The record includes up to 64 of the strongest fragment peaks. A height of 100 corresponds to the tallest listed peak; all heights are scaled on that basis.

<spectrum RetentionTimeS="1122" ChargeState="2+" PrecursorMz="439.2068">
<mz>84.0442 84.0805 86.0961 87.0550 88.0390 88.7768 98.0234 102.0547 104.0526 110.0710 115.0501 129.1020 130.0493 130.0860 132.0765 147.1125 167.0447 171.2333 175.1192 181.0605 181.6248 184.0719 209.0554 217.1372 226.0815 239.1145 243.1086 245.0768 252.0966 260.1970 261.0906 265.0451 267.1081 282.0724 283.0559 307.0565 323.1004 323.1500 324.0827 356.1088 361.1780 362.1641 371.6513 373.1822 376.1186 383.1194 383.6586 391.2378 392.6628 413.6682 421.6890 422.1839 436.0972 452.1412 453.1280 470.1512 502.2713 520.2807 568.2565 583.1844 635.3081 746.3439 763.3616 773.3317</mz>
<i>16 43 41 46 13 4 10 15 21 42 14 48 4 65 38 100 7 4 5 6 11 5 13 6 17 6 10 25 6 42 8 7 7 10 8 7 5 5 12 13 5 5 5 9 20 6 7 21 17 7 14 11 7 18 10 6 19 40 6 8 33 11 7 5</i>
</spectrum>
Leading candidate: NQDEMIK (0.75); alternatively NQDEMLK (0.20)
I/L variants: identical fragment masses.
Fragment assignments, taking the likeliest candidate: y_1 at 147.1125, y_2 at 260.1970, y_3 at 391.2378, y_4 at 520.2807, y_5 at 635.3081, y_6 at 763.3616, b_2 at 243.1086, y_1-H2O at 129.1020, y_1-NH3 at 130.0860, y_4-H2O at 502.2713, y_6-NH3 at 746.3439, y_6-H2O²⁺ at 373.1822, b_2-NH3 at 226.0815, b_4-NH3 at 470.1512, a_1 at 87.0550, internal DE at 245.0768, internal EM at 261.0906, internal DEM at 376.1186, imm. E-H2O at 84.0442, imm. K-NH3 at 84.0805, imm. L/I at 86.0961, imm. D at 88.0390, imm. E at 102.0547, imm. M at 104.0526

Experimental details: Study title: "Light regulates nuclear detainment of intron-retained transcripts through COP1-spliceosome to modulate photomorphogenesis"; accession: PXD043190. Material from Arabidopsis thaliana was analysed. Recorded for this sample: genotype: DCS2 overexpression (YFP tag); treatment: immunoprecipitation bait DCS2 (YFP tag). Protein digestion was performed with trypsin. Precursors were fragmented using HCD; instrument: Orbitrap Fusion.